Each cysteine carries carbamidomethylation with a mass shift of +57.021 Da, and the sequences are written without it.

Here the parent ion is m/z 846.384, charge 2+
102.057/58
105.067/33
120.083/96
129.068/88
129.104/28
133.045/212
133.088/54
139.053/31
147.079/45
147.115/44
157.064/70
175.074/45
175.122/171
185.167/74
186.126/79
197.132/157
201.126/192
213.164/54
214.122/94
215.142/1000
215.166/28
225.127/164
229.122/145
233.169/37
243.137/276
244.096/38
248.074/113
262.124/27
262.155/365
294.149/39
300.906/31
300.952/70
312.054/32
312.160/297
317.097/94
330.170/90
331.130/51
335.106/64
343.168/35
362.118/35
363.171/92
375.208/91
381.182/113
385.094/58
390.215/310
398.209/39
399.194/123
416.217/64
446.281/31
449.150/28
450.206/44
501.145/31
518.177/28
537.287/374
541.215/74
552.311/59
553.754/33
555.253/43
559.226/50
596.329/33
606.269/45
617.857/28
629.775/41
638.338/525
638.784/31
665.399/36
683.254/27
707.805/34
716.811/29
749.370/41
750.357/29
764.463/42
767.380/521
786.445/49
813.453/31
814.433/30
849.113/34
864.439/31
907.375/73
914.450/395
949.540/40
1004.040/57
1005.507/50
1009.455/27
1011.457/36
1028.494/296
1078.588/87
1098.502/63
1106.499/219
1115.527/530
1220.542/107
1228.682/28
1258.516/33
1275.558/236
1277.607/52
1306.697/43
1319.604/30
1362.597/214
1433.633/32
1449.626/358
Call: EISSCSNFETFQSR
Confidence: 0.99
Also possible: none close
PTMs: only the fixed ones
Theoretical neutral mass: 1690.7257 Da
Share of listed intensity explained: 70%
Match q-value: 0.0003
Source protein: Serine--tRNA ligase (serS, A0A1D2L135)
Measured neutral mass: 1690.753 Da
Interpreted peaks: 102.057 [a1], 120.083 [imm. F], 133.045 [imm. C(cam)], 147.079 [SS-CO internal], 157.064 [SS-H2O internal], 175.074 [SS internal], 175.122 [y1], 201.126 [IS internal], 215.142 [a2], 225.127 [b2-H2O], 243.137 [b2], 248.074 [SC internal], 262.124 [NF internal], 262.155 [y2], 312.160 [b3-H2O], 317.097 [SSC-H2O internal], 330.170 [b3], 335.106 [SSC internal], 362.118 [CSN internal], 363.171 [FQS internal], 390.215 [y3], 399.194 [b4-H2O], 449.150 [SCSN internal], 537.287 [y4], 559.226 [b5-H2O], 629.775 [y10-NH3 2+], 638.338 [y5], 716.811 [y12-NH3 2+], 749.370 [y6-H2O], 750.357 [y6-NH3], 767.380 [y6], 907.375 [b8-H2O], 914.450 [y7], 1028.494 [y8], 1098.502 [y9-NH3], 1115.527 [y9], 1275.558 [y10], 1362.597 [y11], 1449.626 [y12]

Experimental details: Experimental condition: material: bacterial cells; medium: meat simulation medium; time: exponential growth phase. The peptides come from proteins digested with trypsin. Recorded with HCD fragmentation (instrument: Q Exactive HF-X).